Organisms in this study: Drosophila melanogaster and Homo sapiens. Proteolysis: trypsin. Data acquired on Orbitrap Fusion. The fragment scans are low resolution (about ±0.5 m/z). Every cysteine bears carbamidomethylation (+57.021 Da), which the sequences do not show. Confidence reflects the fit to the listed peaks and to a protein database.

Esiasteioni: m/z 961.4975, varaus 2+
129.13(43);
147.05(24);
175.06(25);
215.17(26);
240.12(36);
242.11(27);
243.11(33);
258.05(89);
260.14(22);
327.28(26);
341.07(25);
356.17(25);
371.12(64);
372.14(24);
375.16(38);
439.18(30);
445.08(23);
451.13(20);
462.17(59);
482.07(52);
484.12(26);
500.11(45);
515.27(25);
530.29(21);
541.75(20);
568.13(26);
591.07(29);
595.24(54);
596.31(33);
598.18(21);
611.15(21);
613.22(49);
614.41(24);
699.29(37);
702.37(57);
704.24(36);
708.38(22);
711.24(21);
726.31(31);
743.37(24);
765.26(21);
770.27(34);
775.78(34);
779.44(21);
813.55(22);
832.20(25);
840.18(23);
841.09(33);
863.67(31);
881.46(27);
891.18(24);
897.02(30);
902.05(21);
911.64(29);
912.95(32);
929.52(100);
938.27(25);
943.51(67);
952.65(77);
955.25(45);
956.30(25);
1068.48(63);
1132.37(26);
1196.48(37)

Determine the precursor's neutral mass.
The neutral mass is 1920.980 Da, from (m/z − 1.00728) × 2.

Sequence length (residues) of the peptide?
The peptide has 16 residues.

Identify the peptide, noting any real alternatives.
ELEQLIQLNATTM[Oxidation]HHK
Probability correct: 99%

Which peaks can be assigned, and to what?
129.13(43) none;
147.05(24) y1;
175.06(25) none;
215.17(26) a2;
240.12(36) none;
242.11(27) none;
243.11(33) b2;
258.05(89) none;
260.14(22) none;
327.28(26) none;
341.07(25) none;
356.17(25) none;
371.12(64) none;
372.14(24) none;
375.16(38) none;
439.18(30) none;
445.08(23) none;
451.13(20) none;
462.17(59) none;
482.07(52) b4-H2O;
484.12(26) none;
500.11(45) b4;
515.27(25) none;
530.29(21) none;
541.75(20) none;
568.13(26) y4;
591.07(29) none;
595.24(54) b5-H2O;
596.31(33) none;
598.18(21) none;
611.15(21) none;
613.22(49) b5;
614.41(24) b5 M+1;
699.29(37) none;
702.37(57) none;
704.24(36) none;
708.38(22) b6-H2O;
711.24(21) none;
726.31(31) b6;
743.37(24) none;
765.26(21) none;
770.27(34) y6;
775.78(34) y13 2+;
779.44(21) none;
813.55(22) none;
832.20(25) none;
840.18(23) none;
841.09(33) none;
863.67(31) none;
881.46(27) none;
891.18(24) none;
897.02(30) y15 2+;
902.05(21) none;
911.64(29) none;
912.95(32) none;
929.52(100) none;
938.27(25) none;
943.51(67) none;
952.65(77) prec-H2O 2+;
955.25(45) y8;
956.30(25) y8 M+1;
1068.48(63) y9;
1132.37(26) none;
1196.48(37) y10

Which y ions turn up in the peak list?
y1, y4, y6, y8, y9, y10, y13 and y15.